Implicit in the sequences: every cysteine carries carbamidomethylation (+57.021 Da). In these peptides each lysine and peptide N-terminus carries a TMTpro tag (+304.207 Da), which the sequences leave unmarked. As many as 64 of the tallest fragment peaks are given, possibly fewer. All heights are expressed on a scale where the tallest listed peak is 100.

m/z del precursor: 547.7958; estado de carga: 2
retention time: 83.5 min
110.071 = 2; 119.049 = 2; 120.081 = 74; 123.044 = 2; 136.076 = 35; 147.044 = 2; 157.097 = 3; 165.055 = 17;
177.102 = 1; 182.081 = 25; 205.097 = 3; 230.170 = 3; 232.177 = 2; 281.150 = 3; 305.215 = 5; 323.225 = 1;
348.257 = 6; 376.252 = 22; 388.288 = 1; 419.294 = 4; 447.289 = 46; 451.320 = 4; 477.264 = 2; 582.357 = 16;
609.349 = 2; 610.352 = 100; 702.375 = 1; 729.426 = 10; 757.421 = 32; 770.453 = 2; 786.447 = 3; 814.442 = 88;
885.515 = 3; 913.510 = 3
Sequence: AAYFGVY
Conf.: confident, 99%
PTMs: only the fixed ones; Calculated monoisotopic mass: 1093.5769 Da; Explained intensity: 92%; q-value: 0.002; Species: Rattus norvegicus; Stretches of unproven order: none
Explained peaks: y1 = 182.08, y2 = 281.15, b1 = 376.25, b2 = 447.29, b3 = 610.35, b4 = 757.42, b5 = 814.44, b6 = 913.51, a1 = 348.26, a2 = 419.29, a3 = 582.36, a4 = 729.43, a5 = 786.45, a6 = 885.52, int(GV) = 157.10, int(FG-CO) = 177.10, int(FG) = 205.10, Imm-F = 120.08, Imm-Y = 136.08, intact tag = 305.22

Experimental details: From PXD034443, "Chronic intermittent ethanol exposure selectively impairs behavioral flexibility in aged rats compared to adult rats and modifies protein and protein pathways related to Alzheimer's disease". Taxon: Rattus norvegicus. Sample details: material: hippocampus; time: aged (70 weeks old at start); tmt mix: ethanol gavage and water gavage rats; fraction: 9. The enzyme used for digestion was trypsin. The data come from Q Exactive HF.